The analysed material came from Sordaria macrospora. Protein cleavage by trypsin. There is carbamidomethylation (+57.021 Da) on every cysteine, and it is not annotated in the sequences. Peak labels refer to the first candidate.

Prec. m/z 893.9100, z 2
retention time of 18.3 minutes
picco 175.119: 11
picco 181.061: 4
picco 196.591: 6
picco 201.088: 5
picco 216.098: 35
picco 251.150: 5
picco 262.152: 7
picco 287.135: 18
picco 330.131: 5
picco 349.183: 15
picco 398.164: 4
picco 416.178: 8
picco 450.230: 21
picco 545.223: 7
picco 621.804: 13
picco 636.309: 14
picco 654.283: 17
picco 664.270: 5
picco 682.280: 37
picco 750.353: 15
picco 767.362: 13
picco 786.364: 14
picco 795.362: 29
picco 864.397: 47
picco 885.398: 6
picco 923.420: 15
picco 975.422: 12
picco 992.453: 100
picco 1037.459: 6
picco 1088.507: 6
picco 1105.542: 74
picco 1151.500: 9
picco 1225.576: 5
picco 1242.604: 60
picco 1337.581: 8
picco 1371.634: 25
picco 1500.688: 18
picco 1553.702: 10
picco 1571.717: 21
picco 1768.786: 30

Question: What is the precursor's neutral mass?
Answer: Take the m/z, subtract 1.00728, multiply what remains by 2, and you get 1785.805 Da.

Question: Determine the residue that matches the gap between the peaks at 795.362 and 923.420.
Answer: The gap equals 128.058 and corresponds to glutamine (Q), which has a residue mass of 128.059.

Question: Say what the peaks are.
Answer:
175.119  y(1) +R
262.152  y(2) +S
349.183  y(3) +S
450.230  y(4) +T
636.309  y(5) +W
750.353  y(6) +N
864.397  y(7) +N
992.453  y(8) +Q
1105.542  y(9) +L
1242.604  y(10) +H
621.804  y(10)++
1371.634  y(11) +E
1500.688  y(12) +E
1571.717  y(13) +A
786.364  y(13)++
216.098  b(2) +SQ
287.135  b(3) +A
416.178  b(4) +E
545.223  b(5) +E
682.280  b(6) +H
795.362  b(7) +L
923.420  b(8) +Q
1037.459  b(9) +N
1151.500  b(10) +N
1337.581  b(11) +W
975.422  y(8)-NH3
1088.507  y(9)-NH3
1225.576  y(10)-NH3
1553.702  y(13)-H2O
398.164  b(4)-H2O
664.270  b(6)-H2O
654.283  a(6)
885.398  precursor-NH3++
201.088  int AE
251.150  int HL
330.131  int AEE

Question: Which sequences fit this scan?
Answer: {"SQAEEHLQNNWTSSR": 0.99}

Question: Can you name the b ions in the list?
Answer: b2, b3, b4, b5, b6, b7, b8, b9, b10 and b11.